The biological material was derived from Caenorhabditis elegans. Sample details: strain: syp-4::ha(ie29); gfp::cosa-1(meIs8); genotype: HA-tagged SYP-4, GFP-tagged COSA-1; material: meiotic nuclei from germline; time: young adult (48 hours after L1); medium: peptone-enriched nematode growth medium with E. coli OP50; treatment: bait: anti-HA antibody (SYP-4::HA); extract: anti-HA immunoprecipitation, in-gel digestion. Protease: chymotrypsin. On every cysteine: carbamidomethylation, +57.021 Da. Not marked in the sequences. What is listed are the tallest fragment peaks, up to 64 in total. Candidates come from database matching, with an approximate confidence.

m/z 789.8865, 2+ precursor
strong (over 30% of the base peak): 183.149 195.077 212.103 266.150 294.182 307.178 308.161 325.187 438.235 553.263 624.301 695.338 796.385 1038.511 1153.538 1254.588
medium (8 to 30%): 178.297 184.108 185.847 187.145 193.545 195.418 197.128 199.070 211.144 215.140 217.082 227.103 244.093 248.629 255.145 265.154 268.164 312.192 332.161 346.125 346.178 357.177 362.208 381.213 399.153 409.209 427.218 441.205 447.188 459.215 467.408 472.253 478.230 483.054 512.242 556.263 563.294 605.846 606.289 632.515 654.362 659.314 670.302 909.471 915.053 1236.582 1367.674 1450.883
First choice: NPLTDELTAADGSKF
Confidence: 99%
PTMs: none
Calculated mass: 1577.7573 Da
Precursor mass error: +0.7 ppm
Intensity explained: 74%
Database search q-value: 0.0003
Precursor neutral mass: 1577.758 Da
Assigned peaks: 1254.588 -> y12, 308.161 -> b3-NH3, 796.385 -> y8, 1153.538 -> y11, 325.187 -> b3, 294.182 -> y2, 624.301 -> y6, 695.338 -> y7, 307.178 -> b3-H2O, 212.103 -> b2, 438.235 -> y4, 553.263 -> y5, 183.149 -> internal-PL-CO, 195.077 -> b2-NH3, 1038.511 -> y10, 909.471 -> y9, 1367.674 -> y13, 1236.582 -> y12-H2O, 211.144 -> internal-PL, 184.108 -> a2, 346.125 -> internal-TDE, 409.209 -> b4-NH3, 244.093 -> internal-ADG, 197.128 -> internal-LT-H2O, 215.140 -> internal-LT, 670.302 -> b6, 381.213 -> y3, 556.263 -> internal-PLTDE, 217.082 -> internal-TD, 427.218 -> internal-PLTD, 606.289 -> y6-H2O, 312.192 -> internal-PLT, 199.070 -> internal-TD-H2O, 187.145 -> internal-LT-CO